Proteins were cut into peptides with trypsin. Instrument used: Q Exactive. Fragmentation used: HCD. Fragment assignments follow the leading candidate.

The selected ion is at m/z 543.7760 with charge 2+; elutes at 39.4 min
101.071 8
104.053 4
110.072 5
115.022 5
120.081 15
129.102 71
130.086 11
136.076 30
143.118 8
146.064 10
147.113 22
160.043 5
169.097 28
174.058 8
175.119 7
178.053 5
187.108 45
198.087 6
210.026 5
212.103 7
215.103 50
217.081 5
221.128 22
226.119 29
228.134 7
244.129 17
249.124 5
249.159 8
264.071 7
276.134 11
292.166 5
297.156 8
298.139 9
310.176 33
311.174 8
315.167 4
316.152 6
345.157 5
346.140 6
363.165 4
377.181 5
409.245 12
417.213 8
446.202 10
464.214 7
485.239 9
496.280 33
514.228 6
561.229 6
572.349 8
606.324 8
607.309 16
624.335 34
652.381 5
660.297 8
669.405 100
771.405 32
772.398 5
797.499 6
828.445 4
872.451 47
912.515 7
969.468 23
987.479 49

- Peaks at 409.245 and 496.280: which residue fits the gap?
  With a residue mass of 87.032, serine (S) matches the gap of 87.035.

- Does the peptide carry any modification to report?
  Nope.

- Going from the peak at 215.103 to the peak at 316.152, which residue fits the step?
  The distance between the peaks is 101.049, which fits the residue mass of threonine (T), 101.048.

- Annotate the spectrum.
  147.113 y1, 310.176 y2, 409.245 y3, 496.280 y4, 624.335 y5, 771.405 y6, 872.451 y7, 987.479 y8, 215.103 b2, 316.152 b3, 129.102 y1-H2O, 130.086 y1-NH3, 292.166 y2-H2O, 606.324 y5-H2O, 607.309 y5-NH3, 969.468 y8-H2O, 485.239 y8-H2O++, 298.139 b3-H2O, 660.297 b6-H2O, 187.108 a2, 217.081 int. DT, 221.128 int. TF-CO, 249.124 int. TF, 276.134 int. FQ, 297.156 int. QSV-H2O, 315.167 int. QSV, 345.157 int. FQS-H2O, 363.165 int. FQS, 377.181 int. TFQ, 464.214 int. TFQS, 101.071 immonium Q, 120.081 immonium F, 136.076 immonium Y

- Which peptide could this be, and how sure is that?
  - VDTFQSVYK	99%